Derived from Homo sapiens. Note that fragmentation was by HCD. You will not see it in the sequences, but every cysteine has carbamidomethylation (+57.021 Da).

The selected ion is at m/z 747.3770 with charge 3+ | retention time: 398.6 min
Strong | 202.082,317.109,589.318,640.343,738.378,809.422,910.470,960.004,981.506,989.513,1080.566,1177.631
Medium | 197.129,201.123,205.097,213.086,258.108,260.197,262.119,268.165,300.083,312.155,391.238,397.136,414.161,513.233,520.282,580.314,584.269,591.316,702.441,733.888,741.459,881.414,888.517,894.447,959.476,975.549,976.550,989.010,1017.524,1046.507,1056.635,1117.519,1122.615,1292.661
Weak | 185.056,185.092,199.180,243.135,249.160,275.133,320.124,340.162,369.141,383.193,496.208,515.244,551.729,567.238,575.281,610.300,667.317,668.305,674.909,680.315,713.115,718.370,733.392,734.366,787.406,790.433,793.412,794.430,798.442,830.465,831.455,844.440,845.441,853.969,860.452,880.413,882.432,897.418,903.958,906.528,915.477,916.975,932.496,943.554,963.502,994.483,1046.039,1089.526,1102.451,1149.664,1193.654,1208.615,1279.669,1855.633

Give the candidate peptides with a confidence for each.
FSLAATRSNDPVATAFAEMLK
How sure: 0.90
Next best: nothing close

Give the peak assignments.
260.197,y2
391.238,y3
520.282,y4
738.378,y6
809.422,y7
910.470,y8
981.506,y9
1080.566,y10
1177.631,y11
589.318,y11++
1292.661,y12
591.316,b6
963.502,y9-H2O
580.314,y11-H2O++
185.092,int(DP-CO)
197.129,int(PV)
201.123,int(SL)
202.082,int(SN)
213.086,int(DP)
268.165,int(PVA)
312.155,int(DPV)
317.109,int(SND)
383.193,int(DPVA)
414.161,int(SNDP)

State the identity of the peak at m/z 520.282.
m/z: 520.282 | Ion: y4 | Description: the last 4 residues (EMLK), charge 1+

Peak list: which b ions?
b6.

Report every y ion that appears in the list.
y2, y3, y4, y6, y7, y8, y9, y10, y11 and y12.

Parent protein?
Tropomodulin-3 (TMOD3, Q9NYL9), residues 232 to 252.